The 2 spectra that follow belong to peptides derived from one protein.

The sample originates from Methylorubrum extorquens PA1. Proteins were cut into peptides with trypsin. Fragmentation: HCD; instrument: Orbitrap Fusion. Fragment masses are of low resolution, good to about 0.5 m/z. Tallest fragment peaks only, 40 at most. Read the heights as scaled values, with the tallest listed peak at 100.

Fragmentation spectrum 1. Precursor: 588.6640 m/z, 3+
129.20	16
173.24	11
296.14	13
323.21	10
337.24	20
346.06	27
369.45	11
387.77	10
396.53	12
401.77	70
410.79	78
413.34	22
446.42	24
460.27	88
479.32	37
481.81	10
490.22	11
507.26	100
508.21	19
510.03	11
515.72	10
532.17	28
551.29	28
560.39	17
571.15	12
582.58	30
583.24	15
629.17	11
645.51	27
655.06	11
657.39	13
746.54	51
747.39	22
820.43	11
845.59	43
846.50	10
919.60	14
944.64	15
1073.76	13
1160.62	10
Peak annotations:
ion	m/z
b4 or b14+++	507.26
b8++	460.27
b7++	410.79
y7	746.54
y8	845.59
a4	479.32
p-H2O+++	582.58
b10-H2O++	551.29
y6	645.51
y7 isotope	747.39
b10++	560.39
a1 or y1-H2O	129.20
y9	944.64
b8	919.60
y10	1073.76
b7	820.43
b9++	510.03
y8 isotope	846.50
y11	1160.62
y6++	323.21
Rank 1: RVNHPSEVVTIGQTVK - 0.99

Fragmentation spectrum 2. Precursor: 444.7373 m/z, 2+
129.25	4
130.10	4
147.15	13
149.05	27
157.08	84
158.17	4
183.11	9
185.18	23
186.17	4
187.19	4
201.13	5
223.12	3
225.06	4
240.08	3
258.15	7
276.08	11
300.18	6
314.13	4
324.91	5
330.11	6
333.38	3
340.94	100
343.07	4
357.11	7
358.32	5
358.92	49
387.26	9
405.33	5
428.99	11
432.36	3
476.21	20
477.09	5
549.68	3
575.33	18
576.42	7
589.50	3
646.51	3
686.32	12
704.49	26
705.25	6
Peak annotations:
ion	m/z
a2	157.08
y6	704.49
b2	185.18
y4	476.21
y5	575.33
y1	147.15
y6-H2O	686.32
y2	276.08
y3-H2O	387.26
y5 isotope	576.42
y2-H2O	258.15
y4 isotope	477.09
y3	405.33
b3	314.13
Rank 1: ALEVAEEK - 0.99

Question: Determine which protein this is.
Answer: 30S ribosomal protein S1 (rpsA, A0A1S1P200).

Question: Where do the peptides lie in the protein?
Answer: RVNHPSEVVTIGQTVK (237-252), ALEVAEEK (531-538).

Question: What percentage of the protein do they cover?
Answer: They cover 24 of 570 residues (4%).